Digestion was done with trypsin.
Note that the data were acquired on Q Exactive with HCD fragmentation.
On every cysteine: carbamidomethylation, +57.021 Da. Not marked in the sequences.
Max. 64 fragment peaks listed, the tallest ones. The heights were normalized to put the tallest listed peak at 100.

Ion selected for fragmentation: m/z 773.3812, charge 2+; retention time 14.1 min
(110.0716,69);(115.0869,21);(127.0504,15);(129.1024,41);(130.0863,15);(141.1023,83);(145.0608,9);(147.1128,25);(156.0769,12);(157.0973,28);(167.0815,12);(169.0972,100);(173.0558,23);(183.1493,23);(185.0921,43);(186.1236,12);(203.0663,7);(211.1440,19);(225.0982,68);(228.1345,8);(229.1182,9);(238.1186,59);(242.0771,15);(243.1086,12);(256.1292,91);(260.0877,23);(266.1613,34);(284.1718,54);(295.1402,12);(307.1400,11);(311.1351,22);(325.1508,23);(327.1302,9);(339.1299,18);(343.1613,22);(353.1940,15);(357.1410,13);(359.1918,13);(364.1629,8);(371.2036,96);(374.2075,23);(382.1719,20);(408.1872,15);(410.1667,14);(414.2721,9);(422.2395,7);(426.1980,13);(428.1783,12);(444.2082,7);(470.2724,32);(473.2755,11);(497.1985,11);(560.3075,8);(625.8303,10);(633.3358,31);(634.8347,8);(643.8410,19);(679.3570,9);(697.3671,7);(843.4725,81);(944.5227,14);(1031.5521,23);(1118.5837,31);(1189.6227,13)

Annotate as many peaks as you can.
147.1128 y1, 284.1718 y2, 371.2036 y3, 470.2724 y4, 633.3358 y5, 843.4725 y7, 422.2395 y7^2, 944.5227 y8, 1031.5521 y9, 1118.5837 y10, 1189.6227 y11, 643.8410 y12^2, 173.0558 b2, 260.0877 b3, 357.1410 b4, 428.1783 b5, 129.1024 y1-18, 130.0863 y1-17, 266.1613 y2-18, 353.1940 y3-18, 634.8347 y12-18^2, 242.0771 b3-18, 339.1299 b4-18, 410.1667 b5-18, 497.1985 b6-18, 145.0608 a2, 141.1023 internal PA-28, 157.0973 internal SP-28, 167.0815 internal SP-18, 169.0972 internal PA, 183.1493 internal PI-28, 185.0921 internal SP, 203.0663 internal DS, 211.1440 internal PI, 225.0982 internal SH, 238.1186 internal SPA-18, 256.1292 internal SPA, 343.1613 internal SPAS, 374.2075 internal PIY, 444.2082 internal PASST, 473.2755 internal PIYV, 560.3075 internal PIYVS, 697.3671 internal PIYVSH, 110.0716 imm H

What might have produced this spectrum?
GDSPASSTPIYVSHK, 99%